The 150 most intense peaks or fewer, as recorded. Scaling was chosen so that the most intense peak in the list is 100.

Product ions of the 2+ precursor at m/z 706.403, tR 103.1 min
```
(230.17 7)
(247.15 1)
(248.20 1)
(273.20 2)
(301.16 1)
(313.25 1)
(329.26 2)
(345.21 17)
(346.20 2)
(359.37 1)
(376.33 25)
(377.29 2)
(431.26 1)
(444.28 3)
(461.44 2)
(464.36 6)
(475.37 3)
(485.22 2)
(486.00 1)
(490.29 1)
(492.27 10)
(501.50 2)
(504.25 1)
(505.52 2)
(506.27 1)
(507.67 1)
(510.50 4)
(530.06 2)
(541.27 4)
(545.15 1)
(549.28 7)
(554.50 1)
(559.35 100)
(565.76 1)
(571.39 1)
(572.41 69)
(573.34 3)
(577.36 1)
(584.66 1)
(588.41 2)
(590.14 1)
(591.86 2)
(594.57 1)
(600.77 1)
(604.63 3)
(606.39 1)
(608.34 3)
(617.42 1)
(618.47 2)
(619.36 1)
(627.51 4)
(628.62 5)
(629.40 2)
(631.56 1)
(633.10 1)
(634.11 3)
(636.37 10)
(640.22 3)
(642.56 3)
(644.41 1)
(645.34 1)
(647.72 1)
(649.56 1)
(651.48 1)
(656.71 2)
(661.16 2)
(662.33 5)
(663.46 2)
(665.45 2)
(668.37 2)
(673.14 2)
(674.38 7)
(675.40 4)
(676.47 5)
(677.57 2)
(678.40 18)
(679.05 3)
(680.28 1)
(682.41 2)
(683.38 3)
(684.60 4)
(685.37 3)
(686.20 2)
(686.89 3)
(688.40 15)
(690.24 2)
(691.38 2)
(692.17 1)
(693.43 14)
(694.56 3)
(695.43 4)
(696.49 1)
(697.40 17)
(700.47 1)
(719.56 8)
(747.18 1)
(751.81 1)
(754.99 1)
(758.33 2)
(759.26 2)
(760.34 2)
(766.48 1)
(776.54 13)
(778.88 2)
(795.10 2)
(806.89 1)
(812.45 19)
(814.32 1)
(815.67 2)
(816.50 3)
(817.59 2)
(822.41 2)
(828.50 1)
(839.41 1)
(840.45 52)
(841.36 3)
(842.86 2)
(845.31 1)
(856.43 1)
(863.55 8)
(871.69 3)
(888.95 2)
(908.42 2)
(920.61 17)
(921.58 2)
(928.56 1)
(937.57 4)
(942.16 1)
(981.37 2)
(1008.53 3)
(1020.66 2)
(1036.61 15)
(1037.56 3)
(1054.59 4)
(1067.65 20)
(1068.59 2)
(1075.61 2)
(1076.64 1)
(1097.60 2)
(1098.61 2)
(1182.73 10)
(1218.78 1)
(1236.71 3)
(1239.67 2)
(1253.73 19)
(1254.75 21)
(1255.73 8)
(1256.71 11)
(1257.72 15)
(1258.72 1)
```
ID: (+229.16)-DFGSGFPVK(+229.16) (0.99)
Mods: a TMT 6/10/11-plex tag on the N-terminus and a TMT 6/10/11-plex tag on K9
Elemental formula: C61[13C]8H104N12[15N]2O17
Explained intensity: 44%
Bonds covered: 8 of 8
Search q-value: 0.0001
Source protein: Lysine-specific demethylase 5A (KDM5A, P29375)
Position in protein: 417-425
Ion assignments: y1 at 376.33; y2 at 475.37; y3 at 572.41; y4 at 719.56; y5 at 776.54; y6 at 863.55; y7 at 920.61; y8 at 1067.65; b1 at 345.21; b2 at 492.27; b3 at 549.28; b4 at 636.37; b5 at 693.43; b6 at 840.45; b7 at 937.57; b8 at 1036.61; a2 at 464.36; a4 at 608.34; a6 at 812.45; a8 at 1008.53; precursor-H2O^2+ at 697.40; y1 isotope at 377.29; y3 isotope at 573.34; b5 isotope at 694.56; b6 isotope at 841.36; y7 isotope at 921.58; b8 isotope at 1037.56; y8 isotope at 1068.59

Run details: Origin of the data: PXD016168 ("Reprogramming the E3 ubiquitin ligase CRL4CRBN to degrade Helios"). The sample analysed here came from Homo sapiens. Enzymatic digestion was performed using trypsin. Peptides were fragmented with CID and the spectra were recorded on Orbitrap Fusion Lumos. Low-resolution MS/MS; allow 0.5 m/z on fragment masses.